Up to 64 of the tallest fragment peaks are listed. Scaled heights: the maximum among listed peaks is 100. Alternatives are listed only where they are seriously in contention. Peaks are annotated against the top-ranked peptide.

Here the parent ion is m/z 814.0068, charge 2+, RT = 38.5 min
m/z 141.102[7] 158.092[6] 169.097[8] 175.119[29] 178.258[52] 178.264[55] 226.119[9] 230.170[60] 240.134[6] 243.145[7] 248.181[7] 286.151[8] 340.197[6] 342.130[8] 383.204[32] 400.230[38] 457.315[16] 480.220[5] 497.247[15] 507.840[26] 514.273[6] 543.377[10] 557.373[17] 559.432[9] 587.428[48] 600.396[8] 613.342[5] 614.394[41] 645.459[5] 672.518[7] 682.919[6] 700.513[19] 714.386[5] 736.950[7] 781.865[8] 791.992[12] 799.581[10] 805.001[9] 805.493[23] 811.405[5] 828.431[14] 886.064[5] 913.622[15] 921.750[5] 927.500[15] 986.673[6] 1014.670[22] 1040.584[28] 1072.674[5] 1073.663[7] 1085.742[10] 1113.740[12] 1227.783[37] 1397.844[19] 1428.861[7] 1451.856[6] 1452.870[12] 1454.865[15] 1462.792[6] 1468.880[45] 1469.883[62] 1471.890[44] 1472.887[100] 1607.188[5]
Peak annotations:
mz,ion
158.092,y1-NH3+
175.119,y1+
226.119,internal-PGA
230.170,intact tag
286.151,y3-NH3+
383.204,y4-NH3+
400.230,y4+
497.247,y5-NH3+
507.840,b5++
514.273,y5+
557.373,b6++
559.432,a1+
587.428,b1+
613.342,y6+
614.394,b7++
672.518,a2+
682.919,b9-NH3++
700.513,b2+
714.386,y7+
799.581,b3+
805.001,p-H2O++
805.493,p-NH3++
811.405,y8-NH3+
828.431,y8+
913.622,b4+
927.500,y9+
986.673,a5+
1014.670,b5+
1040.584,y10+
1085.742,a6+
1113.740,b6+
1227.783,b7+
Likeliest peptide: [TMT6plex]-K[TMT6plex]LVNTVNPGAR
Probability correct: 99%
Chemical formula: C66[13C]8H129N19[15N]2O19; Error: +0.5 ppm; Matched intensity: 51%; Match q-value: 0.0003; Precursor neutral mass: 1625.999 Da; Order not shown by the fragments: P8-A10

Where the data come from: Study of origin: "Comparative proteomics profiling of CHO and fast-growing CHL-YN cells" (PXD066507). Material from Cricetulus griseus was analysed. Experimental condition: tmt channels: CHO-K1-IgG cells, CHL-YN-IgG cells, lung tissue (triplicates); fraction: 23. The digesting enzyme was trypsin. For these measurements the instrument was Orbitrap Fusion Lumos and fragmentation was done by HCD.